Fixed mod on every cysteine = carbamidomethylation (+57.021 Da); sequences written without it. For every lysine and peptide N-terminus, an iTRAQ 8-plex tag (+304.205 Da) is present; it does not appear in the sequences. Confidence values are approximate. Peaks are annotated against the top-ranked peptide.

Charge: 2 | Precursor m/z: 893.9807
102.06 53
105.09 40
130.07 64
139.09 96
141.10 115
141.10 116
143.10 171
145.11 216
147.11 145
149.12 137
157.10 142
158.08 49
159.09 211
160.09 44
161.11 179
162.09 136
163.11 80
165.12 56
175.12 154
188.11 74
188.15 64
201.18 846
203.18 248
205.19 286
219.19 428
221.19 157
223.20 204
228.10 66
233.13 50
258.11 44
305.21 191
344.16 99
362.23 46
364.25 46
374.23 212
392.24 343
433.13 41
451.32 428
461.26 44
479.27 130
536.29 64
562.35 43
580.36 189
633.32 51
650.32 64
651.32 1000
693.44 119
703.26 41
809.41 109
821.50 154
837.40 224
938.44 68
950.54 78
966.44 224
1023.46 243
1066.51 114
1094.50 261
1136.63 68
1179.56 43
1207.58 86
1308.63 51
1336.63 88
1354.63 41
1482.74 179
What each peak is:
  102.06 Imm-E
  159.09 Imm-W
  258.11 int. EGA
  305.21 cleaved tag
  364.25 a1
  392.24 b1
  451.32 y1
  461.26 b2-H2O
  479.27 b2
  536.29 b3
  580.36 y2
  651.32 b4
  693.44 y3
  809.41 a5
  821.50 y5
  837.40 b5
  938.44 a6
  950.54 y6
  966.44 b6
  1023.46 b7
  1066.51 a8
  1094.50 b8
  1136.63 y7
  1207.58 b9
  1308.63 a10
  1336.63 b10
Candidate: SSGDWEGALEK (99%)
Molecular formula: C64[13C]14H123N19[15N]2O26
Monoisotopic mass: 1785.9359 Da
Error: +6.1 ppm
Explained intensity: 47%
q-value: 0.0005
Species: Phaeodactylum tricornutum
Measured neutral mass: 1785.947 Da
Order not fixed by the main ion series: none

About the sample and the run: Sampled organism(s): Phaeodactylum tricornutum. The protease used was trypsin. Instrument | LTQ Orbitrap Velos.